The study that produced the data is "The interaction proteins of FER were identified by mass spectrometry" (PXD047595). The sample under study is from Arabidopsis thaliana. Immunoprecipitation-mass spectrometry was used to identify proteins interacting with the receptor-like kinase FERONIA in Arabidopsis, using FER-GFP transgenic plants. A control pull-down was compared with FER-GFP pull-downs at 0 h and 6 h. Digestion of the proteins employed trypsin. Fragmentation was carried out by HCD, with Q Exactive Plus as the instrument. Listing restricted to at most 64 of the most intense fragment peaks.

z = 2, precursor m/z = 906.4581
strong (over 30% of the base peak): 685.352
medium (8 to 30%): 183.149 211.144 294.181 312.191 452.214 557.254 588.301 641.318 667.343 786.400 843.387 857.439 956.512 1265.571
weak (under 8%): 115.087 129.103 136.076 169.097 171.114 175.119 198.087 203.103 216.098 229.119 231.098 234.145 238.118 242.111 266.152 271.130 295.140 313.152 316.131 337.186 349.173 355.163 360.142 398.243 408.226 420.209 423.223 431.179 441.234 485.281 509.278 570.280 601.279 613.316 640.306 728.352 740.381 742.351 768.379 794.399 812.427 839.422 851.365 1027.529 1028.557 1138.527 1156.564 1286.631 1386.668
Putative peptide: GSAPITEEAVATPPAADSK
Assignment confidence: firm, 99%
Other contenders: none close
Mods: none; Elemental formula: C77H126N20O30; Monoisotopic mass: 1810.8949 Da; Precursor mass error: +3.7 ppm; Bonds covered: 11 of 18; Precursor neutral mass: 1810.902 Da; Residues whose order the peaks leave open: G1-A3, T6-A9, P14-A15, S18-K19
Annotation: y1-H2O = 129.10, internal AP = 169.10, internal AV = 171.11, internal PI-CO = 183.15, b3-H2O = 198.09, internal TE-CO = 203.10, internal PI = 211.14, b3 = 216.10, internal TE = 231.10, y2 = 234.15, internal PPA = 266.15, internal PIT-H2O = 294.18, b4-H2O = 295.14, internal PIT = 312.19, b4 = 313.15, internal PPAA = 337.19, y3 = 349.17, internal PAAD = 355.16, internal TEE = 360.14, b5-H2O = 408.23, y4 = 420.21, internal TEEA = 431.18, internal PITE = 441.23, internal PPAAD = 452.21, b6-H2O = 509.28, internal PITEE = 570.28, y6 = 588.30, internal PITEEA = 641.32, y7-H2O = 667.34, y7 = 685.35, y8 = 786.40, y9-H2O = 839.42, y9 = 857.44, y10 = 956.51, y14 = 1386.67